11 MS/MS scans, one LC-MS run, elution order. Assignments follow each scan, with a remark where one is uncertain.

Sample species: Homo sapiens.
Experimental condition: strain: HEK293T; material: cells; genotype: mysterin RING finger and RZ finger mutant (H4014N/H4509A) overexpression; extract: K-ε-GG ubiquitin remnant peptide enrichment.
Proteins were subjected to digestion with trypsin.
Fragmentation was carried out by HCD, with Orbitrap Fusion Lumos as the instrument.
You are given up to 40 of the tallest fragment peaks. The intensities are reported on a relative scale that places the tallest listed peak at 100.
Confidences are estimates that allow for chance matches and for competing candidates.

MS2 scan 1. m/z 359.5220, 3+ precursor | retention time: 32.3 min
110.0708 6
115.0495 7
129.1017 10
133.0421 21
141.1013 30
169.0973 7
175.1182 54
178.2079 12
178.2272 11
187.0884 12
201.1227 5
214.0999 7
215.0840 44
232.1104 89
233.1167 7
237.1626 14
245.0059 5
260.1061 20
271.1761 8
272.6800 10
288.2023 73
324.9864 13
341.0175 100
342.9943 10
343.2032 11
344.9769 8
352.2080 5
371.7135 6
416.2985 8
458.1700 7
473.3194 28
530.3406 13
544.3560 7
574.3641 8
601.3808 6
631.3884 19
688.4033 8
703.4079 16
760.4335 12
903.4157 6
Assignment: C[Carbamidomethyl]VESAK[GG]IR
Estimated confidence: very high
Elemental formula: C43H77N15O15S
Error: -0.2 ppm
Cleavages seen: 6 of 7
Source protein: Gamma-aminobutyric acid receptor-associated protein-like 2 (GABARAPL2, P60520)
Organism: Homo sapiens
Measured neutral mass: 1075.544 Da
Order not fixed by the main ion series: C1-V2
Ion assignments: 175.1182 y1 +R, 288.2023 y2 +I, 530.3406 y3 +K[GG], 601.3808 y4 +A, 688.4033 y5 +S, 260.1061 b2 +C[Carbamidomethyl]V, 271.1761 y2-NH3, 458.1700 b4-H2O, 133.0421 a1, 232.1104 a2

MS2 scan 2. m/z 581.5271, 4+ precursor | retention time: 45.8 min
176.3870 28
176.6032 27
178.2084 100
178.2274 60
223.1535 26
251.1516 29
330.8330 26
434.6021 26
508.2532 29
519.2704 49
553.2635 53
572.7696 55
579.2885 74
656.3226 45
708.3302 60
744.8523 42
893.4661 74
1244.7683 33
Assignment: HLQEAEQTK[GG]NSGTEHWWK
Estimated confidence: high
Elemental formula: C101H147N31O33
Error: +0.7 ppm
Cleavages seen: 7 of 17
Source protein: Importin-9 (IPO9, Q96P70)
Organism: Homo sapiens
Measured neutral mass: 2322.079 Da
Order not fixed by the main ion series: H1-L2, Q3-E4, Q7-K9, N10-E14, W16-K18
Ion assignments: 519.2704 y3 +WWK, 656.3226 y4 +H, 572.7696 y9++, 251.1516 b2 +HL, 508.2532 b4 +QE, 579.2885 b5 +A, 708.3302 b6 +E, 223.1535 a2

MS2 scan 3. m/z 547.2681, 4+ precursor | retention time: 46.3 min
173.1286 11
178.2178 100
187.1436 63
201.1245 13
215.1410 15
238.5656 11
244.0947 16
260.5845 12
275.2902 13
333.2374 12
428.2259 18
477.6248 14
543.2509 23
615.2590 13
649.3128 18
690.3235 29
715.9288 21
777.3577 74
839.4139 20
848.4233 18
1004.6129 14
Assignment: TLK[GG]GHTDSVQDISFDHSGK
Estimated confidence: high
Elemental formula: C92H144N28O34
Error: +1.5 ppm
Cleavages seen: 5 of 18
Source protein: Platelet-activating factor acetylhydrolase IB subunit beta (PAFAH1B1, P43034)
Organism: Homo sapiens
Measured neutral mass: 2185.043 Da
Order not fixed by the main ion series: T1-L2, K3-I12, H16-K19
Ion assignments: 428.2259 y4, 543.2509 y5 +D, 690.3235 y6 +F, 777.3577 y7 +S, 215.1410 b2 +TL, 187.1436 a2, 173.1286 int. IS-CO, 201.1245 int. IS, 244.0947 int. QD

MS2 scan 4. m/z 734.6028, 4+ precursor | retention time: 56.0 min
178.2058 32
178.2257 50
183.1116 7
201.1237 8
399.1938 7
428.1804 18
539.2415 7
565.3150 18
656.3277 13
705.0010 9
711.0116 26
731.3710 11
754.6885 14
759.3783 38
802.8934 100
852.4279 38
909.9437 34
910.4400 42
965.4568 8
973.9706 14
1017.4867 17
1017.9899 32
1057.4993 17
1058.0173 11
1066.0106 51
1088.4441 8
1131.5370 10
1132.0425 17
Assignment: VTESASVMPSQDVSGSEDTFPNK[GG]RPR
Estimated confidence: high
Elemental formula: C121H195N37O46S
Error: +1.5 ppm
Cleavages seen: 10 of 25
Source protein: DNA-dependent metalloprotease SPRTN (SPRTN, Q9H040)
Organism: Homo sapiens
Measured neutral mass: 2934.382 Da
Order not fixed by the main ion series: V1-T2, E3-V7, G15-D18, T19-R26
Ion assignments: 565.3150 y8++, 759.3783 y12++, 802.8934 y13++ +S, 852.4279 y14++ +V, 909.9437 y15++ +D, 973.9706 y16++ +Q, 1017.4867 y17++ +S, 1066.0106 y18++ +P, 711.0116 y18+++, 1131.5370 y19++ +M, 754.6885 y19+++, 201.1237 b2 +VT, 965.4568 y16-NH3++, 1057.4993 y18-NH3++, 183.1116 b2-H2O, 656.3277 b7-H2O, 428.1804 int. PSQD, 910.4400 y15++ isotope, 1017.9899 y17++ isotope, 1132.0425 y19++ isotope

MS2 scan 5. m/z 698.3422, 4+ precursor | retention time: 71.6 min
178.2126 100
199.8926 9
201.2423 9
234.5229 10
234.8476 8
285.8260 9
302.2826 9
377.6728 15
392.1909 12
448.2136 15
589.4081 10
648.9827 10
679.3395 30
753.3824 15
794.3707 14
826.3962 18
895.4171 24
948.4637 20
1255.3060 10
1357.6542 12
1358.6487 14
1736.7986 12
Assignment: AK[GG]NC[Carbamidomethyl]GHIPFFFPTQGHDYVLAEK
Estimated confidence: low
Measured neutral mass: 2789.340 Da
Ion assignments: 1357.6542 y12, 679.3395 y12++, 826.3962 y14++ +FF, 948.4637 y16++ +PF, 895.4171 b7, 448.2136 b7++, 1358.6487 y12 isotope

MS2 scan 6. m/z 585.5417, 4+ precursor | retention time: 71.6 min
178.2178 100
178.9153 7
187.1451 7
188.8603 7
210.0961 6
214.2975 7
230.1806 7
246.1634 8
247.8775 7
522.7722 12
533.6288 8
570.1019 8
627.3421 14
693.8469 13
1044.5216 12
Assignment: K[GG]IAAEYYDNLPHYNSWIK
Estimated confidence: low
Measured neutral mass: 2338.138 Da
Ion assignments: 1044.5216 y8, 522.7722 y8++, 693.8469 y11++ +DNL, 627.3421 b5

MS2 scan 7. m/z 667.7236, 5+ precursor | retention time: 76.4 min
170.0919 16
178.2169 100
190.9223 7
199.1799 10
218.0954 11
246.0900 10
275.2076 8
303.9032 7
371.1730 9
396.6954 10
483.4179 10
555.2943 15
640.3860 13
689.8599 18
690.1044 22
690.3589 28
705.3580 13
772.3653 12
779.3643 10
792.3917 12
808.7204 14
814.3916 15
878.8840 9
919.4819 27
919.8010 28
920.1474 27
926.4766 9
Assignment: NMDSMPELQKLQQLK[GG]DETGELSSADEKR
Estimated confidence: low
Close rivals: NMDSMPELQK[GG]LQQLKDETGELSSADEKR [very low]
Measured neutral mass: 3333.582 Da
Ion assignments for the first candidate: 705.3580 y6, 792.3917 y7 +S, 396.6954 y7++, 919.4819 y23+++, 246.0900 b2 +NM, 772.3653 b13++, 218.0954 a2

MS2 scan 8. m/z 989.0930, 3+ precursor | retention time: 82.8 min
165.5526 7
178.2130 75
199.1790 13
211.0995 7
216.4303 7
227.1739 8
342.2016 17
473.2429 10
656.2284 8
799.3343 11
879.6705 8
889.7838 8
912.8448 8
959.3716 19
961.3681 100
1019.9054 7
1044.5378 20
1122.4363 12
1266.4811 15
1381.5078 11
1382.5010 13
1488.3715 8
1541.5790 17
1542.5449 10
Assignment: LLDMLSK[GG]EPPWC[Carbamidomethyl]DGSYC[Carbamidomethyl]YEC[Carbamidomethyl]TAR
Estimated confidence: high
Elemental formula: C126H189N33O42S4
Error: +0.7 ppm
Cleavages seen: 10 of 22
Source protein: Rabankyrin-5 (ANKFY1, Q9P2R3)
Organism: Homo sapiens
Measured neutral mass: 2964.257 Da
Order not fixed by the main ion series: L5-E8, P10-C12, G14-S15, Y18-R23
Ion assignments: 799.3343 y6, 959.3716 y7 +C[Carbamidomethyl], 1122.4363 y8 +Y, 1266.4811 y10 +GS, 1381.5078 y11 +D, 912.8448 y14++ +PWC[Carbamidomethyl], 961.3681 y15++ +P, 227.1739 b2 +LL, 342.2016 b3 +D, 473.2429 b4 +M, 1044.5378 b8, 199.1790 a2, 1382.5010 y11 isotope

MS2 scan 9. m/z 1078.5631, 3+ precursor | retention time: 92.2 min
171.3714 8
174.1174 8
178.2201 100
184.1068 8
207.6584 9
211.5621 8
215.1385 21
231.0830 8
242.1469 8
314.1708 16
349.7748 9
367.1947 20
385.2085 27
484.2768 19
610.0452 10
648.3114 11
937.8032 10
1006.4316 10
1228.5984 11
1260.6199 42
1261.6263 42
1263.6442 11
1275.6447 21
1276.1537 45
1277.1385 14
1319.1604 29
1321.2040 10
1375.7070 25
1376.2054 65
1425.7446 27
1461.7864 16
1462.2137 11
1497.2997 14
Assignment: EIAAVISPELEHLDK[GG]TLPTMNNLISQDK
Estimated confidence: low
Measured neutral mass: 3232.667 Da
Ion assignments: 1260.6199 y11, 1275.6447 y21++, 1319.1604 y22++ +S, 1375.7070 y23++ +I, 314.1708 b3 +EIA, 385.2085 b4 +A, 484.2768 b5 +V, 367.1947 b4-H2O, 215.1385 a2, 1261.6263 y11 isotope, 1276.1537 y21++ isotope, 1376.2054 y23++ isotope

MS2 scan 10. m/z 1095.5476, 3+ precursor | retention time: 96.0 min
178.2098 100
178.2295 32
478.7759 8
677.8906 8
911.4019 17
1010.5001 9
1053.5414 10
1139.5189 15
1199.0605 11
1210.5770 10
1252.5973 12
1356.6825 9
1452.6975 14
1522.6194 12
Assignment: ELFSNLQEFAGPSGK[GG]LSLLEVGC[Carbamidomethyl]GTGANFK
Estimated confidence: low
Measured neutral mass: 3283.621 Da
Ion assignments: 911.4019 y9, 1139.5189 y11 +EV, 1252.5973 y12 +L, 1452.6975 y14 +SL, 1053.5414 y20++

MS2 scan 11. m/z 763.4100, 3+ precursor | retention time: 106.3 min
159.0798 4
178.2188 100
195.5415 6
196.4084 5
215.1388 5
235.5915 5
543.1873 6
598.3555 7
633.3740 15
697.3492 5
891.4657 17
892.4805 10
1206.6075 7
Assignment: EIK[GG]LEELIDSLGSNPFLTR
Estimated confidence: low
Measured neutral mass: 2287.208 Da
Ion assignments: 633.3740 y5, 891.4657 y8 +GSN, 1206.6075 y11 +DSL, 598.3555 b4, 215.1388 a2